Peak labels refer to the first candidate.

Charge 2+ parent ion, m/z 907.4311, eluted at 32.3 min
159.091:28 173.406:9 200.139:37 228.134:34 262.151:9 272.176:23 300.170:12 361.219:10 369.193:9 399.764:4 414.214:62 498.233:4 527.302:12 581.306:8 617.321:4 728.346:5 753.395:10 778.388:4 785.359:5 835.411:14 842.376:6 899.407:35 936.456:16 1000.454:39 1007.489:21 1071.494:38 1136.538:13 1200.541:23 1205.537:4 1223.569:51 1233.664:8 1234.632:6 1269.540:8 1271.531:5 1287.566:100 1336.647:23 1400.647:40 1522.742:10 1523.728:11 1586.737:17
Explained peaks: 1287.566 [y12], 414.214 [b3], 1223.569 [y12-CH4SO], 1400.647 [y13], 1000.454 [y9], 1071.494 [y10], 200.139 [a2], 899.407 [y8], 228.134 [b2], 159.091 [Imm-W], 1200.541 [y11], 272.176 [int(IW-CO)], 1336.647 [y13-CH4SO], 1007.489 [y10-CH4SO], 1586.737 [y14], 936.456 [y9-CH4SO], 835.411 [y8-CH4SO], 1136.538 [y11-CH4SO], 300.170 [int(IW)], 527.302 [b4], 1522.742 [y14-CH4SO], 361.219 [y3], 262.151 [y2], 1269.540 [y12-H2O], 581.306 [y5], 842.376 [y7], 785.359 [y14-NH3 2+], 728.346 [y6], 778.388 [y7-CH4SO]
Hits:
- NIWISEATGNM[Oxidation]GYVSR	99%
PTMs: oxidation on M11 | Share of listed intensity explained: 91% | Bonds covered: 12 of 15 | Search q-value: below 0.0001 | Observed mass: 1812.848 Da

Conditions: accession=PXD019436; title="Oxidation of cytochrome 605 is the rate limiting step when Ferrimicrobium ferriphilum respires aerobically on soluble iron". Source organism: Ferrimicrobium acidiphilum DSM 19497. Sample conditions: strain: DSM 19497; material: cells. The protease here was trypsin. Precursors were fragmented using HCD; instrument: Orbitrap Fusion.